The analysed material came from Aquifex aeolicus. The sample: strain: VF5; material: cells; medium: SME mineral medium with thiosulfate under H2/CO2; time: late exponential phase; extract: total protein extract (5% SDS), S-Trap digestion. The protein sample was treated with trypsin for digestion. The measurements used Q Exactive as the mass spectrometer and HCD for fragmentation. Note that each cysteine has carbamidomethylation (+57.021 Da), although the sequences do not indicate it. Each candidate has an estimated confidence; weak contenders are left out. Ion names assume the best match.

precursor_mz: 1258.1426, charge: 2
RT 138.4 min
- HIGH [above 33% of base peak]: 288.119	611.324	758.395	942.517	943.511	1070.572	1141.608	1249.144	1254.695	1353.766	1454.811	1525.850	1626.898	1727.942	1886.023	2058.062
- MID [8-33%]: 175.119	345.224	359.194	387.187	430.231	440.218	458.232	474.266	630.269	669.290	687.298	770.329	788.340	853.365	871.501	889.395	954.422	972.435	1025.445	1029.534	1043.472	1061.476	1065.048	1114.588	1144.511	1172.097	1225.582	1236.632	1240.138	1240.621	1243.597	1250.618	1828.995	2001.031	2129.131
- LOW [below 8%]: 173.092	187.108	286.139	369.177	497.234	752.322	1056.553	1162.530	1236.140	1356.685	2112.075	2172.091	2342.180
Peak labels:
ion	m/z
y11	1254.695
y10	1141.608
y13	1454.811
y6	758.395
b3	288.119
y14	1525.850
y9	1070.572
y18++	943.511
y15	1626.898
y20	2058.062
y16	1727.942
y5	611.324
y8	942.517
y12	1353.766
p-H2O++	1249.144
y18	1886.023
y3	345.224
b4	387.187
y4	474.266
y21++	1065.048
a4	359.194
y20++	1029.534
y22++	1114.588
y1	175.119
y17	1828.995
b7	630.269
y23++	1172.097
b9-H2O	770.329
y19	2001.031
b9	788.340
b5-H2O	440.218
b13-H2O	1144.511
b12-H2O	1043.472
b11-H2O	972.435
b8-H2O	669.290
b8	687.298
b10	889.395
b12	1061.476
b2	173.092
b4-H2O	369.177
b6-H2O	497.234
y21-NH3	2112.075
b13	1162.530
ADV internal	286.139
Top hit: TADVAGDGTTTATVLAQAIFHEGLR
Match confidence: 0.99
Competing matches: none close
Molecular formula: C108H175N31O38 | Bond coverage: 21 of 24